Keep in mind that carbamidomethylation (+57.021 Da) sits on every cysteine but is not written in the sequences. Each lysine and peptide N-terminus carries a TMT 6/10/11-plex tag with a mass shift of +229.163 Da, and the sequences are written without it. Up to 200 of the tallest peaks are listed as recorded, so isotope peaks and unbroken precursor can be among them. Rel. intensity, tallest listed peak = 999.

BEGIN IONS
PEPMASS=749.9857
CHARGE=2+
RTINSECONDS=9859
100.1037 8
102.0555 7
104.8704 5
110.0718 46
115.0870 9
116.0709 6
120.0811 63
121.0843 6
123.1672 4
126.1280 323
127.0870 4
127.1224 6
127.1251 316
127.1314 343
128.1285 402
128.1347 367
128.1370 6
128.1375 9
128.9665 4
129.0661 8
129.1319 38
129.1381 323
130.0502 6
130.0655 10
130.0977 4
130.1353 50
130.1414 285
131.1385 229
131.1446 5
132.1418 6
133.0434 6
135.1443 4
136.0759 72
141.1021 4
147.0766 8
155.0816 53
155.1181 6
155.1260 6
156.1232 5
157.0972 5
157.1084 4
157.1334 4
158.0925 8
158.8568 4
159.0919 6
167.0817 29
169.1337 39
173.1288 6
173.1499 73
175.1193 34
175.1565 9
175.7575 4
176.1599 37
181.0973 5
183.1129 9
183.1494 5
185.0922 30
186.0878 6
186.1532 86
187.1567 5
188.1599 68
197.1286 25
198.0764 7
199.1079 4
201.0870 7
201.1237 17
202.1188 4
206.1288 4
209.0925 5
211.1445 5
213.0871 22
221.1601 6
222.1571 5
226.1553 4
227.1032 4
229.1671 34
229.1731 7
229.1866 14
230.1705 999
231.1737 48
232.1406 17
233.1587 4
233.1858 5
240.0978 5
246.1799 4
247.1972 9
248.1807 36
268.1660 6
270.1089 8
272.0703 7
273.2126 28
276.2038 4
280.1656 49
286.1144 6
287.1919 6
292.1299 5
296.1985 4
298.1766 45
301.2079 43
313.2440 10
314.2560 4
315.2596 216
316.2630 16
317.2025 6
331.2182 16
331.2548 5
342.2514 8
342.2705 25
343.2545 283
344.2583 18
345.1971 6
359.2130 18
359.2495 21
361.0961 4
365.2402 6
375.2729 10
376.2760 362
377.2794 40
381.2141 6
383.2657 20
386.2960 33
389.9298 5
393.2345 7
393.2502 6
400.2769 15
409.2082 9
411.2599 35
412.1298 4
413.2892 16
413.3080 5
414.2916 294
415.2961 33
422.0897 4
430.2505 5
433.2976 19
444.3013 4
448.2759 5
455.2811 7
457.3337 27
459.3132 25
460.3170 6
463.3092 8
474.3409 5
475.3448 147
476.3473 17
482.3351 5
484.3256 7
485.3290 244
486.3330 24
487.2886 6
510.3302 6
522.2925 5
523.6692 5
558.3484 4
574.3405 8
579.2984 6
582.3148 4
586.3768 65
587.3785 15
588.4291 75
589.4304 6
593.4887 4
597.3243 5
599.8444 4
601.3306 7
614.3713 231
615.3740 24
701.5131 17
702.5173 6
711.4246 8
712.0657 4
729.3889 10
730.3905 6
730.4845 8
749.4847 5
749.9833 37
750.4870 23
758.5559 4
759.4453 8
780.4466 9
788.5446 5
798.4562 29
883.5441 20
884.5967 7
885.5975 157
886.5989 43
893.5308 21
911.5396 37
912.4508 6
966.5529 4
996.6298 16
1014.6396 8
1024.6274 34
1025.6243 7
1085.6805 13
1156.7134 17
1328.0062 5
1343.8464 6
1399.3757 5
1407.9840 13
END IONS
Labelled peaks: y1 +K = 376.28, y2 +V = 475.34, y3 +L = 588.43, y4 +L = 701.51, y5 +S = 788.54, y6 +P = 885.60, y7 +E = 1014.64, y8 +A = 1085.68, y9 +A = 1156.71, b1 +I = 343.25, b2 +A = 414.29, b3 +A = 485.33, b4 +E = 614.37, b5 +P = 711.42, b6 +S = 798.46, b7 +L = 911.54, b8 +L = 1024.63, y1-NH3 = 359.25, y7-H2O = 996.63, b6-H2O = 780.45, b7-H2O = 893.53, a1 = 315.26, a2 = 386.30, a3 = 457.33, a4 = 586.38, a7 = 883.54, parent 2+ = 749.98, int PS-CO = 157.10, int PS-H2O = 167.08, int SL-CO = 173.13, int SL-H2O = 183.11, int PS = 185.09, int EP-CO = 199.11, int AE = 201.09, int SL = 201.12, int EP-H2O = 209.09, int EP = 227.10, int PSL-H2O = 280.17, int PSL = 298.18, int PSLL = 411.26, int PSLLV = 510.33, imm E = 102.06, intact tag = 230.17, reporter = 126.13, reporter = 127.12, reporter = 127.13, reporter = 127.13, reporter = 128.13, reporter = 128.13, reporter = 128.14, reporter = 128.14, reporter = 129.13, reporter = 129.14, reporter = 130.14, reporter = 130.14, reporter = 131.14, reporter = 131.14, reporter iso1 = 132.14, intact tag iso1 = 231.17, a1 iso1 = 316.26, b1 iso1 = 344.26, y1 iso1 = 377.28, b2 iso1 = 415.30, y2 iso1 = 476.35, b3 iso1 = 486.33, a4 iso1 = 587.38, y3 iso1 = 589.43, b4 iso1 = 615.37, y4 iso1 = 702.52, parent 2+ iso1 = 750.49, y6 iso1 = 886.60, b8 iso1 = 1025.62
Possible identities:
#1 IAAEPSLLVK: confident, 99%
PTMs: only the fixed ones; Chemical formula: C64[13C]8H125N13[15N]2O18; Calculated mass: 1497.9536 Da; Intensity explained: 81%; Backbone bonds with an ion: 9 of 9; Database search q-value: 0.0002; Observed mass: 1497.957 Da

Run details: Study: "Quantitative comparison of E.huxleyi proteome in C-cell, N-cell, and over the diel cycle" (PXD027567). The origin of the sample is Emiliania huxleyi. Proteolysis was carried out with trypsin. Note that the data were acquired on Q Exactive HF with HCD fragmentation.